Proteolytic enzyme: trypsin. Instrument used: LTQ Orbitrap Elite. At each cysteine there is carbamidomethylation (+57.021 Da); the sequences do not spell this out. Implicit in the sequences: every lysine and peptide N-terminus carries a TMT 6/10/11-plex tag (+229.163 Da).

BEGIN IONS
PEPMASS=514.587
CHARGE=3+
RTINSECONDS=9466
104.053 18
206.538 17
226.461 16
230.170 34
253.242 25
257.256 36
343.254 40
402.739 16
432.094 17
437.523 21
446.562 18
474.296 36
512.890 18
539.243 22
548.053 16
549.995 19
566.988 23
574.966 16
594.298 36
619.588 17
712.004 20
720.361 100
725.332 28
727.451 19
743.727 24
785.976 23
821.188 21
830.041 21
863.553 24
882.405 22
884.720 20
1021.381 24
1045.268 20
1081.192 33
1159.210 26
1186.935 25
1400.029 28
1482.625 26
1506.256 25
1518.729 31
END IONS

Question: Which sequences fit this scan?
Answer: LMMDPMTGFNR
Est. probability: 99%

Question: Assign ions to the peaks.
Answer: 594.298 y5; 725.332 y6 +M; 343.254 b1 +L; 474.296 b2 +M; 720.361 b4 +MD; 104.053 M immonium; 230.170 whole tag

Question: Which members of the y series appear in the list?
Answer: y5 and y6.

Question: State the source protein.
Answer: Heterogeneous nuclear ribonucleoprotein R (MGAL_10B033442, A0A8B6EPK5), residues 188 to 198.